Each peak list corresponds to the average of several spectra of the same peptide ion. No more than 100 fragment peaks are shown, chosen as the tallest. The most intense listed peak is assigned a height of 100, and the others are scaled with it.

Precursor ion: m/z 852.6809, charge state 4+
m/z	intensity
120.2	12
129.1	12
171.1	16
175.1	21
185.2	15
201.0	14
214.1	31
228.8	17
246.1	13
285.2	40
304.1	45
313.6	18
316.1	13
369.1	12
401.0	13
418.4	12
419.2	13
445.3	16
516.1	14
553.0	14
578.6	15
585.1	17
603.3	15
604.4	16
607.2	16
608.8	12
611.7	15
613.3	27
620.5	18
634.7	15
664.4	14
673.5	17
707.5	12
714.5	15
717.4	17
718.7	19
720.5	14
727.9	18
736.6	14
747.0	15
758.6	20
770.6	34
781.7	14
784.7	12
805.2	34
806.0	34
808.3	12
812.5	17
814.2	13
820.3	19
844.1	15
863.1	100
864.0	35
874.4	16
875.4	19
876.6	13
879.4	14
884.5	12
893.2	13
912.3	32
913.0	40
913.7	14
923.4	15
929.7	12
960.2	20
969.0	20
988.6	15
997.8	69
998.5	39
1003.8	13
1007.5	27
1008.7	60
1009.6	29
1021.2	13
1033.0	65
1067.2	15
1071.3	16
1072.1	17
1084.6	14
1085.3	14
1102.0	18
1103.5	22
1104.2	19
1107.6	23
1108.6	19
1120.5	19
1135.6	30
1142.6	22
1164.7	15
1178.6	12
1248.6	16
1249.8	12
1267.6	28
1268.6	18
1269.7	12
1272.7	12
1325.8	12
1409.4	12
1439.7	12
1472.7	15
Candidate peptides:
1) VGGVATYRN[+0.9840]SNFFGLVDGLNFAVQYLGKN[+0.9840]ER 50%
2) VGGVATYRNSN[+0.9840]FFGLVDGLNFAVQYLGKN[+0.9840]ER 50%
The peaks do not settle the modification site.
Protein match: Outer membrane porin F (ompF, P02931); Residues: 155-185
Identified fragments for the first candidate: 120.2 immonium F; 129.1 a2+; 175.1 y1+; 214.1 b3+; 285.2 a4+; 304.1 y2+; 419.2 y3+; 604.4 y5+; 717.4 y6+; 720.5 y12++; 736.6 b14++; 863.1 y15++; 912.3 y16++; 969.0 y17++; 997.8 y18++; 1008.7 y8+; 1009.6 y8+ 13C; 1033.0 b20-H2O++ or y27+++; 1071.3 y19++; 1107.6 y9+; 1108.6 y9+ 13C; 1120.5 b11+; 1178.6 y10+; 1267.6 b12+; 1268.6 b12+ 13C; 1325.8 y11+; 1439.7 y12+

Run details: organism=Escherichia coli. Fragmentation was done with HCD. Expect fragment mass errors of up to 0.5 m/z.